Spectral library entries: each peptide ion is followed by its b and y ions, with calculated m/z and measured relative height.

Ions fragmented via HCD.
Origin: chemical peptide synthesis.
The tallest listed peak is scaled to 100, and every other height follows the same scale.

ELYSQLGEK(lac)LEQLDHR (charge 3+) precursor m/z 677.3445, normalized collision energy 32
175.119 / 36 (y1)
243.134 / 44 (b2)
270.648 / 1 (y4(2+))
312.178 / 100 (y2)
334.677 / 1 (y5(2+))
406.197 / 4 (b3)
427.205 / 24 (y3)
455.741 / 3 (y7(2+))
493.229 / 6 (b4)
540.289 / 22 (y4)
555.799 / 8 (y8(2+))
560.780 / 1 (b9(2+))
620.320 / 9 (y9(2+))
648.831 / 67 (y10(2+))
668.347 / 36 (y5)
705.373 / 46 (y11(2+))
769.402 / 15 (y12(2+))
797.390 / 52 (y6)
812.918 / 30 (y13(2+))
894.450 / 20 (y14(2+))
910.474 / 41 (y7)
920.436 / 3 (b8)
1110.590 / 13 (y8)
1120.552 / 3 (b9)
1239.633 / 3 (y9)
1296.654 / 34 (y10)
1409.738 / 6 (y11)

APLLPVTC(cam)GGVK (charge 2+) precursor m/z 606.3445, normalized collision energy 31
147.113 / 35 (y1)
169.097 / 32 (b2)
246.181 / 1 (y2)
282.181 / 46 (b3)
360.224 / 4 (y4)
395.265 / 14 (b4)
409.215 / 3 (y8(2+))
465.758 / 3 (y9(2+))
520.255 / 6 (y5)
570.826 / 1 (y11(2+))
591.386 / 1 (b6)
621.302 / 11 (y6)
720.371 / 5 (y7)
817.424 / 100 (y8)
852.465 / 1 (b8)
930.508 / 15 (y9)
966.508 / 2 (b10)
1043.592 / 9 (y10)
1140.645 / 1 (y11)

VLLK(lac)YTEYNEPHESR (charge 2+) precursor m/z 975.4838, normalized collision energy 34
175.119 / 72 (y1)
213.160 / 60 (b2)
262.151 / 34 (y2)
326.244 / 7 (b3)
391.194 / 13 (y3)
625.305 / 96 (y5)
754.348 / 19 (y6)
868.391 / 34 (y7)
869.408 / 17 (y13(2+))
1031.454 / 46 (y8)
1160.497 / 32 (y9)
1261.544 / 90 (y10)
1424.608 / 100 (y11)
1624.724 / 28 (y12)

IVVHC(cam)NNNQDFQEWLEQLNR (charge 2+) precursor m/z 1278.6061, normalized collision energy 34
175.119 / 100 (y1)
213.160 / 52 (b2)
289.162 / 28 (y2)
402.246 / 40 (y3)
449.287 / 42 (b4)
530.305 / 78 (y4)
609.318 / 16 (b5)
659.347 / 53 (y5)
723.361 / 12 (b6)
772.431 / 41 (y6)
837.404 / 14 (b7)
951.447 / 13 (b8)
958.510 / 70 (y7)
1087.553 / 33 (y8)
1134.529 / 15 (b18(2+))
1194.532 / 16 (b10)
1362.680 / 42 (y10)
1477.707 / 17 (y11)
1719.808 / 23 (y13)

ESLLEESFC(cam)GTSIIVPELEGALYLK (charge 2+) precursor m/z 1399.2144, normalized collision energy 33
147.113 / 49 (y1)
217.082 / 17 (b2)
260.197 / 15 (y2)
330.166 / 31 (b3)
423.260 / 10 (y3)
443.250 / 13 (b4)
536.344 / 17 (y4)
664.403 / 21 (y6)
1132.625 / 100 (y10)
1231.693 / 12 (y11)
1344.777 / 23 (y12)

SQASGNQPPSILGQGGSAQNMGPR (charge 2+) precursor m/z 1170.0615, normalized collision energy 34
216.098 / 17 (b2)
287.135 / 13 (b3)
329.193 / 7 (y3)
374.167 / 6 (b4)
545.231 / 6 (b6)
574.277 / 7 (y5)
673.290 / 15 (b7)
702.335 / 7 (y6)
773.372 / 6 (y7)
785.394 / 6 (y16(2+))
833.920 / 59 (y17(2+))
860.404 / 7 (y8)
917.426 / 9 (y9)
974.447 / 33 (y10)
1102.506 / 10 (y11)
1126.545 / 4 (y23(2+))
1159.527 / 75 (y12)
1272.611 / 55 (y13)
1385.695 / 10 (y14)
1472.727 / 7 (y15)
1569.780 / 35 (y16)
1666.833 / 100 (y17)

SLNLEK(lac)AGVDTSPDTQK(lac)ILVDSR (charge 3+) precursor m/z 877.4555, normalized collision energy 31
175.119 / 26 (y1)
201.123 / 17 (b2)
262.151 / 96 (y2)
315.166 / 38 (b3)
377.178 / 76 (y3)
428.250 / 22 (b4)
451.769 / 3 (y7(2+))
476.246 / 41 (y4)
557.293 / 46 (b5)
589.330 / 100 (y5)
644.325 / 6 (b12(2+))
672.362 / 41 (y11(2+))
702.414 / 54 (y6)
715.878 / 4 (y12(2+))
750.365 / 9 (b14(2+))
757.409 / 7 (b6)
823.915 / 18 (y14(2+))
828.446 / 38 (b7)
885.468 / 24 (b8)
901.960 / 6 (y16(2+))
902.531 / 40 (y7)
984.536 / 4 (b9)
1030.589 / 16 (y8)
1037.537 / 2 (y18(2+))
1127.594 / 5 (b20(2+))
1131.637 / 8 (y9)
1158.600 / 4 (y20(2+))
1246.664 / 9 (y10)
1287.643 / 11 (b12)
1343.717 / 41 (y11)
1430.749 / 13 (y12)
1802.913 / 2 (y16)

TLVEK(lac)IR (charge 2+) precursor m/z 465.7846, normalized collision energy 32
175.119 / 30 (y1)
215.139 / 2 (b2)
288.203 / 20 (y2)
309.184 / 2 (y4(2+))
314.207 / 12 (b3)
322.187 / 1 (b5(2+))
443.250 / 3 (b4)
617.362 / 100 (y4)
643.366 / 4 (b5)
716.430 / 1 (y5)
756.450 / 1 (b6)
829.514 / 1 (y6)

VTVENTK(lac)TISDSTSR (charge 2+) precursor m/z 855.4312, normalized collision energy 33
175.119 / 18 (y1)
201.123 / 34 (b2)
262.151 / 6 (y2)
300.192 / 7 (b3)
363.199 / 6 (y3)
429.234 / 7 (b4)
450.231 / 48 (y4)
543.277 / 3 (b5)
565.258 / 14 (y5)
584.296 / 3 (y10(2+))
644.325 / 5 (b6)
652.290 / 64 (y6)
765.374 / 44 (y7)
866.421 / 100 (y8)
1066.537 / 64 (y9)
1167.585 / 50 (y10)
1281.628 / 64 (y11)
1410.671 / 47 (y12)
1509.739 / 13 (y13)

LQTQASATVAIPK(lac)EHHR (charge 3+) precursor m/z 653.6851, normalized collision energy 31
175.119 / 11 (y1)
225.122 / 16 (y3(2+))
242.150 / 36 (b2)
312.178 / 7 (y2)
343.198 / 8 (b3)
438.228 / 32 (y6(2+))
449.237 / 6 (y3)
471.256 / 2 (b4)
494.770 / 4 (y7(2+))
530.288 / 3 (y8(2+))
578.279 / 5 (y4)
579.823 / 1 (y9(2+))
629.325 / 2 (b6)
630.346 / 4 (y10(2+))
665.865 / 3 (y11(2+))
700.362 / 1 (b7)
709.381 / 8 (y12(2+))
744.900 / 5 (y13(2+))
778.395 / 5 (y5)
801.410 / 2 (b8)
808.929 / 2 (y14(2+))
859.453 / 9 (y15(2+))
875.448 / 100 (y6)
900.479 / 1 (b9)
971.516 / 1 (b10)
988.532 / 12 (y7)
1059.569 / 19 (y8)
1158.638 / 5 (y9)
1259.686 / 7 (y10)
1330.723 / 3 (y11)
1417.755 / 2 (y12)
1488.792 / 2 (y13)

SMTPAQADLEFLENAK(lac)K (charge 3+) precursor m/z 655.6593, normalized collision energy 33
147.113 / 38 (y1)
219.080 / 51 (b2)
320.127 / 18 (b3)
347.229 / 40 (y2)
418.266 / 28 (y3)
488.217 / 6 (b5)
532.309 / 54 (y4)
616.276 / 7 (b6)
661.352 / 100 (y5)
774.436 / 59 (y6)
802.340 / 13 (b8)
873.949 / 6 (y15(2+))
915.424 / 7 (b9)
921.504 / 50 (y7)
1044.467 / 9 (b10)
1050.547 / 24 (y8)
1163.631 / 9 (y9)
1278.658 / 10 (y10)
1349.695 / 17 (y11)

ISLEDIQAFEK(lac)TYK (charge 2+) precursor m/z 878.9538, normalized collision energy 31
147.113 / 23 (y1)
201.123 / 100 (b2)
310.176 / 21 (y2)
314.207 / 14 (b3)
411.224 / 57 (y3)
443.250 / 32 (b4)
558.277 / 46 (b5)
600.319 / 1 (y9(2+))
611.340 / 45 (y4)
671.361 / 6 (b6)
740.383 / 43 (y5)
778.896 / 2 (y12(2+))
799.420 / 2 (b7)
870.457 / 4 (b8)
887.451 / 67 (y6)
958.488 / 81 (y7)
1086.547 / 75 (y8)
1146.568 / 1 (b10)
1199.631 / 27 (y9)
1314.658 / 42 (y10)
1443.700 / 37 (y11)
1556.784 / 6 (y12)
1643.816 / 5 (y13)

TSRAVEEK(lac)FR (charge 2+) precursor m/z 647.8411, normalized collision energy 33
175.119 / 30 (y1)
189.087 / 3 (b2)
322.187 / 13 (y2)
522.303 / 24 (y3)
651.346 / 39 (y4)
879.457 / 88 (y6)
950.494 / 100 (y7)

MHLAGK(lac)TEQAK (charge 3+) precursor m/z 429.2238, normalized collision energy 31
147.113 / 30 (y1)
218.150 / 20 (y2)
255.628 / 1 (b5(2+))
269.107 / 76 (b2)
288.653 / 8 (y5(2+))
346.208 / 30 (y3)
355.686 / 6 (b6(2+))
382.191 / 52 (b3)
388.711 / 2 (y6(2+))
406.210 / 5 (b7(2+))
417.222 / 9 (y7(2+))
453.228 / 25 (b4)
475.251 / 31 (y4)
510.249 / 17 (b5)
570.279 / 2 (b10(2+))
576.299 / 100 (y5)
577.812 / 2 (y10(2+))
710.365 / 9 (b6)
776.415 / 1 (y6)
811.413 / 1 (b7)
833.436 / 1 (y7)
904.473 / 1 (y8)